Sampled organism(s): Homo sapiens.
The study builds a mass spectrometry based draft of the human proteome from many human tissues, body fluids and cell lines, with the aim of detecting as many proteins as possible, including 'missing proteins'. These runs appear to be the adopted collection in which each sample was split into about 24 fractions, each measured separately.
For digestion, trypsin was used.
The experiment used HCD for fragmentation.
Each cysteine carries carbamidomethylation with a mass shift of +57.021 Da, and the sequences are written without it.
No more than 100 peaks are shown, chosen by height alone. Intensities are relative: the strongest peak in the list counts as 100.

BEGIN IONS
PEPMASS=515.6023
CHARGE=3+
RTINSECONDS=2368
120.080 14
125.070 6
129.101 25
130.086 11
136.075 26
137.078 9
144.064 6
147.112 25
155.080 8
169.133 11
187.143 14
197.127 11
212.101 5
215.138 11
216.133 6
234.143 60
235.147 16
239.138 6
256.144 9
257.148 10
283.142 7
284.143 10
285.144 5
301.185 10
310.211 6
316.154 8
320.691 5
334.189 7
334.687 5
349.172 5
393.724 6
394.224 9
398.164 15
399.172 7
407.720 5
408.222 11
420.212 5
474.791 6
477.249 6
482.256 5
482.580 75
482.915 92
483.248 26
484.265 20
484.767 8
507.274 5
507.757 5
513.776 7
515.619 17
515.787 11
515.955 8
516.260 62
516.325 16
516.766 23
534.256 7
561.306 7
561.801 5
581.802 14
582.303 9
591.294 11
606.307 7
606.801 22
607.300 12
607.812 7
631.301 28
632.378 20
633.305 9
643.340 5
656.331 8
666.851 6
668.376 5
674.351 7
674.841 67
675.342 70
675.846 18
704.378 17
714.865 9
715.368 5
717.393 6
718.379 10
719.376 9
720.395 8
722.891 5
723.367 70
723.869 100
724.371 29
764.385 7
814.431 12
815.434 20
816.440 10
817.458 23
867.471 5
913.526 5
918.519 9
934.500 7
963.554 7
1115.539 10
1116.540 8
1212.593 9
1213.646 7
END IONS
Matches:
- VPWN[Deamidated]RLFPNADSK	0.99
Mods: deamidation on N4; Chemical formula: C71H105N19O20; Calculated monoisotopic mass: 1543.7783 Da; Matched intensity: 53%; Backbone bonds with an ion: 9 of 12; Protein match: Mitogen-activated protein kinase 1 (MAPK1, P28482); Organism: Homo sapiens; Precursor neutral mass: 1543.785 Da; Order not shown by the fragments: N4-F7
Peaks accounted for:
147.112	y1
234.143	y2
349.172	y3
420.212	y4
534.256	y5
631.301	y6
316.154	y6^2+
581.802	y10^2+
674.841	y11^2+
723.367	y12^2+
482.580	y12^3+
197.127	b2
656.331	b11^2+
129.101	y1-H2O
130.086	y1-NH3
216.133	y2-H2O
714.865	y12-NH3^2+
169.133	a2
283.142	internal PNA
120.080	imm(F)
235.147	y2 isotope
482.915	y12^3+ isotope
483.248	y12^3+ 2nd isotope
582.303	y10^2+ isotope
675.342	y11^2+ isotope
675.846	y11^2+ 2nd isotope
715.368	y12-NH3^2+ isotope
723.869	y12^2+ isotope
724.371	y12^2+ 2nd isotope